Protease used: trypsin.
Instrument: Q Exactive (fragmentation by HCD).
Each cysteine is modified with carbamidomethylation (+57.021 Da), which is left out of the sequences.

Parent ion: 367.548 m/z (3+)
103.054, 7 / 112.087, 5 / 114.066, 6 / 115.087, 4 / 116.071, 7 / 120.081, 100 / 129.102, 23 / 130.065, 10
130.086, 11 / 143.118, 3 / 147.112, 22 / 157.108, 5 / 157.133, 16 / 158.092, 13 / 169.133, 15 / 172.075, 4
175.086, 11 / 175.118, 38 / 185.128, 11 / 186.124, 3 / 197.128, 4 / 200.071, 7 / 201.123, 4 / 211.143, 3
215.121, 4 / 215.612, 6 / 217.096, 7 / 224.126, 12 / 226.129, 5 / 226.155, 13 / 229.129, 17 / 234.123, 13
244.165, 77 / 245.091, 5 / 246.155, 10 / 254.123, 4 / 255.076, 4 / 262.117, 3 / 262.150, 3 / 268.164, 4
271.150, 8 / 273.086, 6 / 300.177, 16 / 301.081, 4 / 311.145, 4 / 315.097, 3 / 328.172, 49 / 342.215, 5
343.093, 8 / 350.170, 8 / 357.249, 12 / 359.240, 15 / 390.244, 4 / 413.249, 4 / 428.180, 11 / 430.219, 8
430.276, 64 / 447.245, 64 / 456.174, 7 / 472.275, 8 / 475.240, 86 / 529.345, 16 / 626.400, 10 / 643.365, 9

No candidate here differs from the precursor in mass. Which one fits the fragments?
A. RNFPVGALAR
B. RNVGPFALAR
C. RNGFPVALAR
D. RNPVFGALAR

(C)
b and y ions matched in the spectrum: 6 for A, 5 for B, 9 for C and 5 for D.

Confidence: confident, 99%
Assigned peaks:
- 175.118: y1
- 246.155: y2
- 359.240: y3
- 430.276: y4
- 529.345: y5
- 626.400: y6
- 271.150: b2
- 328.172: b3
- 475.240: b4
- 157.108: y1-H2O
- 158.092: y1-NH3
- 229.129: y2-NH3
- 342.215: y3-NH3
- 413.249: y4-NH3
- 254.123: b2-NH3
- 311.145: b3-NH3
- 300.177: a3
- 447.245: a4
- 157.133: internal AL-CO
- 169.133: internal PV-CO
- 185.128: internal AL
- 197.128: internal PV
- 268.164: internal PVA
- 112.087: imm R-NH3
- 120.081: imm F